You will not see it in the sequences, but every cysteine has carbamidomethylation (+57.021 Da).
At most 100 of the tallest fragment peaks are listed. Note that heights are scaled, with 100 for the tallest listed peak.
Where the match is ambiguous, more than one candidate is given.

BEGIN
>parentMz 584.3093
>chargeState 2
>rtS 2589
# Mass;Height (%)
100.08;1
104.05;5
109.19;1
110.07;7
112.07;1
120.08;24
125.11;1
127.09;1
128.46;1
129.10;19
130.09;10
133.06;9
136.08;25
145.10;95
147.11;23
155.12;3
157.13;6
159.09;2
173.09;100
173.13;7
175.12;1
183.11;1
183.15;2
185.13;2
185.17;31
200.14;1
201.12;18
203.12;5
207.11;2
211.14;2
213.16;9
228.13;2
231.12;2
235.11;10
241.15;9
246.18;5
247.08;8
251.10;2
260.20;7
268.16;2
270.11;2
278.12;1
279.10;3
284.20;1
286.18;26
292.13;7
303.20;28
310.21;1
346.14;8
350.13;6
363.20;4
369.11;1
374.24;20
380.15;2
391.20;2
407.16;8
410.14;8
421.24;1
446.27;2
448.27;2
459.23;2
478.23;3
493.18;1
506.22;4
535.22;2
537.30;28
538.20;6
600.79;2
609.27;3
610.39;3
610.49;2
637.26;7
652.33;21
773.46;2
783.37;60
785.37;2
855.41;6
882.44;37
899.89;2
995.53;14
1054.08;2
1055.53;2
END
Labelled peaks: 147.11 = y1; 246.18 = y2; 303.20 = y3; 374.24 = y4; 537.30 = y5; 652.33 = y6; 783.37 = y7; 882.44 = y8; 995.53 = y9; 173.09 = b2; 286.18 = b3; 129.10 = y1-H2O; 130.09 = y1-NH3; 268.16 = b3-H2O; 145.10 = a2; 157.13 = internal AL-CO; 185.13 = internal AL; 185.17 = internal LV-CO; 203.12 = internal VM-CO; 207.11 = internal YA-CO; 213.16 = internal LV; 228.13 = internal AGV; 231.12 = internal VM; 235.11 = internal YA; 247.08 = internal MD; 251.10 = internal DY-CO; 279.10 = internal DY; 284.20 = internal ALV; 292.13 = internal YAG; 346.14 = internal VMD; 350.13 = internal DYA; 391.20 = internal YAGV; 407.16 = internal DYAG; 410.14 = internal MDY; 459.23 = internal LVMD; 104.05 = immonium M; 136.08 = immonium Y
Top hit: TALVMDYAGVK
Probability correct: 99%
Modified residues: none; Formula: C52H86N12O16S; Monoisotopic mass: 1166.6005 Da; Intensity explained: 80%; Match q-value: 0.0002; Protein: Rhodanese domain-containing protein (TPE_1769, S6A0L5); Protein positions: 275-285; Measured neutral mass: 1166.604 Da

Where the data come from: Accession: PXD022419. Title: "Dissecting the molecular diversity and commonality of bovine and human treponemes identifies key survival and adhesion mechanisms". Conditions of this sample: organism: Treponema pedis; material: cell pellet. Digestion was done with trypsin. Analysis was carried out on Q Exactive.